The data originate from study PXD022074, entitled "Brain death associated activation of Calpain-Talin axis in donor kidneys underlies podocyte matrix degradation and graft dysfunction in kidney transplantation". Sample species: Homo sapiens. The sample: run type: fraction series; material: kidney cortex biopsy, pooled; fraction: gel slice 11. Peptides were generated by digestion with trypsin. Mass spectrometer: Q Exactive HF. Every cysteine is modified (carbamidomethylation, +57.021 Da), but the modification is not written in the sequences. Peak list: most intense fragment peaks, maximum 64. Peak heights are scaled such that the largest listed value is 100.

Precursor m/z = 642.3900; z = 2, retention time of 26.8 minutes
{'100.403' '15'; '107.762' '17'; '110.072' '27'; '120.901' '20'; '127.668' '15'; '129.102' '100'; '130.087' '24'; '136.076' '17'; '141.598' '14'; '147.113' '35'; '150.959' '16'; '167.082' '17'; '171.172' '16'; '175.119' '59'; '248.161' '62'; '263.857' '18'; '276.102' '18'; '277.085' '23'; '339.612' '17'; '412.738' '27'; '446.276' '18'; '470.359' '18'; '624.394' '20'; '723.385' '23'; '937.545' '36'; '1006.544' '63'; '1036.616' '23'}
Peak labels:
| m/z | ion |
|---|---|
| 147.113 | y1 |
| 248.161 | y2 |
| 412.738 | b7++ |
| 937.545 | b8 |
| 1036.616 | b9 |
| 129.102 | y1-H2O |
| 130.087 | y1-NH3 |
Sequence: KRLEEAPLVTK, probability 90%
PTMs: none; Elemental formula: C57H102N16O17; Share of listed intensity explained: 40%; Cleavages seen: 4 of 10; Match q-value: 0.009; Order not shown by the fragments: K1-P7